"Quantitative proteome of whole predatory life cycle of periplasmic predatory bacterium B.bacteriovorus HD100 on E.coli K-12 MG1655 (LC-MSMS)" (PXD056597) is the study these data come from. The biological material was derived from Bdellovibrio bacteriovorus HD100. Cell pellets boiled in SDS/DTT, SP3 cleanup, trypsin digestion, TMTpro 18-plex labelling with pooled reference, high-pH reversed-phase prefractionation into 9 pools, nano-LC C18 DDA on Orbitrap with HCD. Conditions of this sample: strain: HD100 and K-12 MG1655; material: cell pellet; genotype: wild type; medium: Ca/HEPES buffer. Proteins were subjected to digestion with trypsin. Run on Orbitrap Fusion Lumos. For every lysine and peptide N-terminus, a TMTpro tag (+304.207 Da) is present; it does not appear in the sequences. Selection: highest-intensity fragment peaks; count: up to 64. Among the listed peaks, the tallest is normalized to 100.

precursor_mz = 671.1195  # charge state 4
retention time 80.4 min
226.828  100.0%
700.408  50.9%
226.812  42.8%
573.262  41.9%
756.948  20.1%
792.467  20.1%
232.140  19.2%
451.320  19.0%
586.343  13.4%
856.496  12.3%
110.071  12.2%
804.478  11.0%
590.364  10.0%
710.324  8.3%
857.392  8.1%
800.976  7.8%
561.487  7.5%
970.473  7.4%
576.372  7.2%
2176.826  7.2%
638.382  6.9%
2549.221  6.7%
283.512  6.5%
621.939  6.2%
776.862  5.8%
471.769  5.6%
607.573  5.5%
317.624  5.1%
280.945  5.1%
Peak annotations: 110.071 Imm-H, 232.140 y2, 573.262 y5, 590.364 b5++, 700.408 b7++, 710.324 y6, 756.948 b8++, 792.467 b9++, 856.496 b10++, 857.392 y7, 970.473 y8
Candidate: KELEAYGIAQIFHPEDGR
Confidence: 99%
Molecular formula: C109[13C]14H191N27[15N]4O35 | Monoisotopic mass: 2680.4470 Da | Intensity explained: 44% | Organism: Bdellovibrio bacteriovorus | Stretches of unproven order: K1-A5, Y6-G7, P14-D16, G17-R18